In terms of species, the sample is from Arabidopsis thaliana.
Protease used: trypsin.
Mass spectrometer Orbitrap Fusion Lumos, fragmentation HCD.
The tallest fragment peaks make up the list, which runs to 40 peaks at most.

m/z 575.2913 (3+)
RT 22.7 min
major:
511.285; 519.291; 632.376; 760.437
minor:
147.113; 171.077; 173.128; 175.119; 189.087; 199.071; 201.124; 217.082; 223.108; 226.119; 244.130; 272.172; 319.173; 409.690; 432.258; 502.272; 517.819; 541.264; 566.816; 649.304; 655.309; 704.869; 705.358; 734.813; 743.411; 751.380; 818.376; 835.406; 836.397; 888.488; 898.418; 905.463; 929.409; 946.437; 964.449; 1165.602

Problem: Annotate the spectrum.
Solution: 173.128 is IS-CO internal | 175.119 is y1 | 189.087 is a2 | 199.071 is b2-H2O | 201.124 is IS internal | 217.082 is b2 | 244.130 is DK internal | 319.173 is y3 | 409.690 is b7-H2O²⁺ | 432.258 is y4 | 502.272 is y5-NH3 | 519.291 is y5 | 541.264 is b5-H2O | 632.376 is y6 | 655.309 is b6-H2O | 704.869 is y12²⁺ | 743.411 is y7-NH3 | 760.437 is y7 | 818.376 is b7-H2O | 888.488 is y8 | 946.437 is b8-H2O | 964.449 is b8 | 1165.602 is y10

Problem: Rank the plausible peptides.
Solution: ESVDKNYQQISLSGR, very strong

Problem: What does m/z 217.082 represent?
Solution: mz=217.082; ion=b2; description=the first 2 residues (ES), charge 1+

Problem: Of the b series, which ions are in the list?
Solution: b2 and b8.

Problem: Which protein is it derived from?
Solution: Uncharacterized oxidoreductase At4g09670 (At4g09670, Q9SZ83), residues 348 to 362; number of other genes with the same peptide: 1.